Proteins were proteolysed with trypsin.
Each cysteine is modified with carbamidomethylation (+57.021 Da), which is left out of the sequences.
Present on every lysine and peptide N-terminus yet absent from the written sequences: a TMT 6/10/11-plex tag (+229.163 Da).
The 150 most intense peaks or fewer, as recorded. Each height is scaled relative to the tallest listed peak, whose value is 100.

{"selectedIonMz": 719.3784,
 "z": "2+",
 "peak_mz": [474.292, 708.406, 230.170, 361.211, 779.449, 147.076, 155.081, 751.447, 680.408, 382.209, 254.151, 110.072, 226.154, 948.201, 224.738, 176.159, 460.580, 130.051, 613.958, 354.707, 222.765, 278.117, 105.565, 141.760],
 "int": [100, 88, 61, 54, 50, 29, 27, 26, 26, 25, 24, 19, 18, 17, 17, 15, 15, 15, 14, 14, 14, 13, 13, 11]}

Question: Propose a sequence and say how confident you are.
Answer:
1) MLPHAPGVQMQ	0.99

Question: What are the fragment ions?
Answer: 110.072 -> imm(H), 147.076 -> y(1), 155.081 -> int PG, 230.170 -> cleaved tag, 254.151 -> int PGV, 278.117 -> y(2), 361.211 -> b(1), 382.209 -> int PGVQ, 474.292 -> b(2), 680.408 -> a(4), 708.406 -> b(4), 751.447 -> a(5), 779.449 -> b(5)

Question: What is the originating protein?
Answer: Histone deacetylase 1 (HDAC1, Q13547), residues 372 to 382 (shared; other genes: 1).

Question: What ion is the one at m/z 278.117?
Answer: Assignment for m/z 278.117: y(2), i.e. the last 2 residues (MQ), charge 1+.